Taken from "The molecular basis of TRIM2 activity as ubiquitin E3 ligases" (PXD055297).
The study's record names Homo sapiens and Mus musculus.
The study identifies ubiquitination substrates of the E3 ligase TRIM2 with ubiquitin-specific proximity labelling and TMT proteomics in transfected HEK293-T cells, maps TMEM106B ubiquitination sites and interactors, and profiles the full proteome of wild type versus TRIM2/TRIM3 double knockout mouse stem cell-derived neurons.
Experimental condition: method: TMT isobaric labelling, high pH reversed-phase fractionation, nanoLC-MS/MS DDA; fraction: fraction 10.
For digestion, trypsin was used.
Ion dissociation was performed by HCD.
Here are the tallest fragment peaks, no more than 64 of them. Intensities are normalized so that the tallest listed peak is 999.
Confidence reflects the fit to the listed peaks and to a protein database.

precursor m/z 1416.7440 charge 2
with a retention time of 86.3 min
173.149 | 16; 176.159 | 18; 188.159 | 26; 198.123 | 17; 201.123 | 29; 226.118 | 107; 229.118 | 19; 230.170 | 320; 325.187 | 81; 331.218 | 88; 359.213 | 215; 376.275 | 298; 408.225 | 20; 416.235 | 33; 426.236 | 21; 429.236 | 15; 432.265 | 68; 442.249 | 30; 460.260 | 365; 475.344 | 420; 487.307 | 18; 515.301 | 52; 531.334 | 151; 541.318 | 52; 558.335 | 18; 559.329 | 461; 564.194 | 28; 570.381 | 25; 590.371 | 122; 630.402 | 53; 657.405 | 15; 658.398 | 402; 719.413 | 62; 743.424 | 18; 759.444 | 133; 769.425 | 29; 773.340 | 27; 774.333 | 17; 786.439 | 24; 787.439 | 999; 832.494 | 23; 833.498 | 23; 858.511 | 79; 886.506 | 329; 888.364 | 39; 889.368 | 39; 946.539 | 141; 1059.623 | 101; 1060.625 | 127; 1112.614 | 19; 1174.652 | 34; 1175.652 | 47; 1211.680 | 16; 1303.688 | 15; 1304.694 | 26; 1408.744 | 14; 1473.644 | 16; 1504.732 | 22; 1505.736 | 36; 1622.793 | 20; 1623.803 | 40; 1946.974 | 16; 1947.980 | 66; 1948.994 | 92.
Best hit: [TMT6plex]-ETVVEVPQVTW[Dioxidation]EDIGGLEDVK[TMT6plex] - 90%
Theoretical neutral mass: 2831.4846 Da | Precursor mass error: -3.9 ppm | Cleavages seen: 15 of 20 | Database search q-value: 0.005 | Protein match: Transitional endoplasmic reticulum ATPase (VCP, P55072) | Measured neutral mass: 2831.473 Da | Residues the ladder does not order: P7-W11
Explained peaks: 787.439 [b5] | 559.329 [b3] | 475.344 [y2] | 658.398 [b4] | 460.260 [b2] | 886.506 [b6] | 230.170 [tag ion] | 376.275 [y1] | 359.213 [b1] | 531.334 [a3] | 946.539 [y7] | 759.444 [a5] | 1060.625 [y8 13C] | 590.371 [y3] | 226.118 [internal-PQ] | 1059.623 [y8] | 331.218 [a1] | 325.187 [internal-VPQ] | 858.511 [a6] | 432.265 [a2] | 719.413 [y4] | 630.402 [a4] | 541.318 [b3-H2O] | 1175.652 [y9 13C] | 1505.736 [y11-NH3 13C] | 1174.652 [y9] | 442.249 [b2-H2O] | 201.123 [internal-TV] | 769.425 [b5-H2O] | 564.194 [internal-TW[Dioxidation]ED] | 773.340 [internal-PQVTW[Dioxidation]E] | 833.498 [y5 13C] | 832.494 [y5] | 1504.732 [y11-NH3] | 426.236 [internal-PQVT] | 229.118 [internal-VE] | 198.123 [internal-PQ-CO] | 1946.974 [y15] | 1303.688 [y10] | 429.236 [internal-TVVE]